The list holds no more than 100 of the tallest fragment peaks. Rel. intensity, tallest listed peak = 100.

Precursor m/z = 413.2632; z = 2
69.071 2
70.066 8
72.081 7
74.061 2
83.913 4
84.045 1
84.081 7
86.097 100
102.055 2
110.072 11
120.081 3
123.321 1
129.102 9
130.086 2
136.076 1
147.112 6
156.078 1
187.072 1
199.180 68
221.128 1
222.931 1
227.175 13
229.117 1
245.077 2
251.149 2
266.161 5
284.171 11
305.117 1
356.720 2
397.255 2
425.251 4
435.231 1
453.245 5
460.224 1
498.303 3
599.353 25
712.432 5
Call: IITTLHK
Assignment confidence: 0.99
Modified residues: none
Chemical formula: C38H68N10O10
Calculated mass: 824.5120 Da
Error: -0.2 ppm
Bond coverage: 6 of 6
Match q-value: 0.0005
From protein: ATP synthase subunit a (atp6, A0A3G1GS46)
Observed mass: 824.512 Da
Identified fragments:
86.097 → imm L/I
199.180 → a(2)
599.353 → y(5)
227.175 → b(2)
284.171 → y(2)
110.072 → imm H
129.102 → y(1)-H2O
84.081 → imm K-NH3
147.112 → y(1)
266.161 → y(2)-H2O
453.245 → int(TTLH)
712.432 → y(6)
498.303 → y(4)
356.720 → y(6)(2+)
397.255 → y(3)
251.149 → int(LH)
74.061 → imm T
130.086 → y(1)-NH3

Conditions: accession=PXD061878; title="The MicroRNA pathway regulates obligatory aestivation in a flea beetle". Organism: Psylliodes chrysocephalus. The sample: material: whole body, adult females (pool of 4). Protease: trypsin. Peptides were fragmented with HCD and the spectra were recorded on Q Exactive.